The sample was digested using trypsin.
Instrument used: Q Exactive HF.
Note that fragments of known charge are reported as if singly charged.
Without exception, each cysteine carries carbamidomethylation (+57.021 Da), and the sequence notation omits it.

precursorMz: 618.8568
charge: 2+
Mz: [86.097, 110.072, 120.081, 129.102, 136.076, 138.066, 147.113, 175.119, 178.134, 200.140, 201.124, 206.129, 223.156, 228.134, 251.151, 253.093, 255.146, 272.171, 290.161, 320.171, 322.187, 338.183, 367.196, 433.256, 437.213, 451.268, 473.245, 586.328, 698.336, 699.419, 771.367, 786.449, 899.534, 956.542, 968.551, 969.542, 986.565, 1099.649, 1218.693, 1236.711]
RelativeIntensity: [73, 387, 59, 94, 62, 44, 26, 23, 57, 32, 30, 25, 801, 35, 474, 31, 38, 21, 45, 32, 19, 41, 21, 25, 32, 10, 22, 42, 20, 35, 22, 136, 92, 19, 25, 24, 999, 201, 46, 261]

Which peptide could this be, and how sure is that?
1. HISISLINSPR, probability 0.99

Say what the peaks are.
175.119 is y1, 272.171 is y2, 473.245 is y4, 586.328 is y5, 699.419 is y6, 786.449 is y7, 899.534 is y8, 986.565 is y9, 1099.649 is y10, 251.151 is b2, 338.183 is b3, 451.268 is b4, 255.146 is y2-NH3, 968.551 is y9-H2O, 969.542 is y9-NH3, 320.171 is b3-H2O, 433.256 is b4-H2O, 223.156 is a2, 1236.711 is prec, 200.140 is IN-CO internal, 201.124 is IS internal, 228.134 is IN internal, 86.097 is immonium L/I, 110.072 is immonium H

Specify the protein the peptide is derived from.
Fatty acid synthase subunit beta (VDGE_00631, A0A444S966), residues 429 to 439 (shared; other genes: 1).

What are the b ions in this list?
b2, b3 and b4.